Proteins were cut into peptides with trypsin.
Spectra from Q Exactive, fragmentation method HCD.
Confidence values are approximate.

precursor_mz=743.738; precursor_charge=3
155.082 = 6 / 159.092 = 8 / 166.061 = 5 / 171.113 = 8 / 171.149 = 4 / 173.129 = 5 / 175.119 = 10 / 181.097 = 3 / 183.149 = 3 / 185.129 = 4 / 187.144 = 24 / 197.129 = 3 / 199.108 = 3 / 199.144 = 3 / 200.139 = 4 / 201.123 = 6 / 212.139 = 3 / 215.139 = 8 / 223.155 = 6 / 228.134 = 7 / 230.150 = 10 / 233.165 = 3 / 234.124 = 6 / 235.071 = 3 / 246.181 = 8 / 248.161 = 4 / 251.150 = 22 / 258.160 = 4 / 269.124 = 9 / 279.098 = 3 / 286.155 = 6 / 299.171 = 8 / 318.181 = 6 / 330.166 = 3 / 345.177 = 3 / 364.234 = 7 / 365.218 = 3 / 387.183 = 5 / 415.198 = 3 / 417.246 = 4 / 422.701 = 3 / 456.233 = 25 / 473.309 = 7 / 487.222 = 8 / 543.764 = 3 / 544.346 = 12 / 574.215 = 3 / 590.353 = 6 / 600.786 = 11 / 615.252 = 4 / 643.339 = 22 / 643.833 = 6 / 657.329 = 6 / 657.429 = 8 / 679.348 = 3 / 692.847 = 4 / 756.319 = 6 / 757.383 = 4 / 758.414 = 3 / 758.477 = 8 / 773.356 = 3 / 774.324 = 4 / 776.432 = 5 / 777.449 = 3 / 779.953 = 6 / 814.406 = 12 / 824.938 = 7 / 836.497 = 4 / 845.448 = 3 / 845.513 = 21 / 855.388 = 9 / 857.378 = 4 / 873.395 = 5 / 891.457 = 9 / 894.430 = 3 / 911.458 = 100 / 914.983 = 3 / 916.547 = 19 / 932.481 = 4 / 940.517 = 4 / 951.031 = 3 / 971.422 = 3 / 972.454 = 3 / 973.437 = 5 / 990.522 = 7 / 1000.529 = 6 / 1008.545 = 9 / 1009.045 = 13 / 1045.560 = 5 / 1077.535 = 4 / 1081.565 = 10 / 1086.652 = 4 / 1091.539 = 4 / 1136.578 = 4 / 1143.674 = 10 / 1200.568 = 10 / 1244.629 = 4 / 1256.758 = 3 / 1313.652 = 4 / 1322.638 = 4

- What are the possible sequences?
  TKDSFGHAQ[Deamidated]LGGLASTLANIVK
Conf.: 99%
Close rivals: none in contention

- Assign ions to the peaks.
  b2-H2O 212.139
int LGG 228.134
b2 230.150
y2 246.181
int LAN 299.171
b3 345.177
b7^2+ 387.183
b8^2+ 422.701
y4 473.309
b9^2+ 487.222
b10^2+ 543.764
y5 544.346
b12^2+ 600.786
b13^2+ 657.329
y6 657.429
b14^2+ 692.847
y7 758.477
b7 773.356
y8 845.513
y9 916.547
b9 973.437
y20^2+ 1000.529
y11 1086.652
y12 1143.674
b12 1200.568
y13 1256.758
b13 1313.652